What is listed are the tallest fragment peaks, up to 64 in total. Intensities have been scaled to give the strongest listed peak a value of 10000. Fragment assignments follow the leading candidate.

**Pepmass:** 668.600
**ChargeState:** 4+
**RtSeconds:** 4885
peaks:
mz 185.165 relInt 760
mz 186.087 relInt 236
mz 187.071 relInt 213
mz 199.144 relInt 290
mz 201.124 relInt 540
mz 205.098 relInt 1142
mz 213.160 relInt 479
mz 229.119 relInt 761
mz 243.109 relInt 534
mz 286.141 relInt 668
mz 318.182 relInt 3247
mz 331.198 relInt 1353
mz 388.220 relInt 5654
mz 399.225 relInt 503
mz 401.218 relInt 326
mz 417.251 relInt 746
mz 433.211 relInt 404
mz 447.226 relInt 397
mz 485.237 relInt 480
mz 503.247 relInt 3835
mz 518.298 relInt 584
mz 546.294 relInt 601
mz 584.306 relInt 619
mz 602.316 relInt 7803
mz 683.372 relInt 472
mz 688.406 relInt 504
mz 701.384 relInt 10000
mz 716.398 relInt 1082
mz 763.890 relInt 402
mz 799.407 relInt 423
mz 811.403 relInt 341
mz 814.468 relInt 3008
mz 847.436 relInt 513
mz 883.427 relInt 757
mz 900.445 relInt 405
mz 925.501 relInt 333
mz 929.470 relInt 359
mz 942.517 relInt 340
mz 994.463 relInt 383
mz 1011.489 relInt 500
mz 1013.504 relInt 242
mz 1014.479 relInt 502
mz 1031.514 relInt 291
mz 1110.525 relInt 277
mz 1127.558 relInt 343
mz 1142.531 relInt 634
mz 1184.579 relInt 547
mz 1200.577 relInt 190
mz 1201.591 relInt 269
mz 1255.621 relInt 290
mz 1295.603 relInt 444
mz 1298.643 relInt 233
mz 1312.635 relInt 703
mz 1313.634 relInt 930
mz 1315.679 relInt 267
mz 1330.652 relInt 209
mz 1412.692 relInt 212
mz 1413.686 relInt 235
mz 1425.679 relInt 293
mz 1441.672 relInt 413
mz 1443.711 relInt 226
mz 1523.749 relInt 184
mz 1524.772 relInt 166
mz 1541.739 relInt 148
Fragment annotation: 331.198 y3 +PSK, 388.220 y4 +G, 503.247 y5 +D, 602.316 y6 +V, 701.384 y7 +V, 814.468 y8 +L, 1315.679 y13, 205.098 b2 +FG, 318.182 b3 +I, 417.251 b4 +V, 546.294 b5 +E, 716.398 b7 +GL, 847.436 b8 +M, 929.470 b18(2+), 485.237 y5-H2O, 584.306 y6-H2O, 683.372 y7-H2O, 399.225 y8-NH3(2+), 925.501 y9-NH3, 763.890 b15-H2O(2+), 799.407 b16-H2O(2+), 518.298 a5, 688.406 a7, 185.165 internal IV-CO, 186.087 internal AN, 187.071 internal EG, 199.144 internal VV, 201.124 internal TV, 213.160 internal IV, 229.119 internal VE, 243.109 internal NQ, 286.141 internal VEG, 433.211 internal MTTV, 447.226 internal LMTT
Peptide call: FGIVEGLMTTVHASTANQLVVDGPSK
Confidence: 99%
Lower-ranked matches: n/a
Molecular formula: C117H191N31O38S
Share of listed intensity explained: 82%
Bonds covered: 13 of 25
Observed mass: 2670.371 Da
Stretches of unproven order: F1-G2, G6-L7, T9-A13, S14-Q18, P24-K26

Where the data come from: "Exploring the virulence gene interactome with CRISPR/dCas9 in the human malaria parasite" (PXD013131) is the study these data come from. Origin (species): Plasmodium falciparum 3D7. Formaldehyde cross-linked ring-stage parasites, nuclear chromatin sonicated, anti-HA immunoprecipitation of dCas9-3HA, on-bead trypsin/LysC digestion, C18 StageTip desalting; nanoLC-MS/MS data-dependent label-free on Q Exactive HF-X. Experimental condition: strain: 3D7. Protein cleavage by trypsin. Mass spectrometer: Q Exactive HF-X. Fragmentation method: HCD.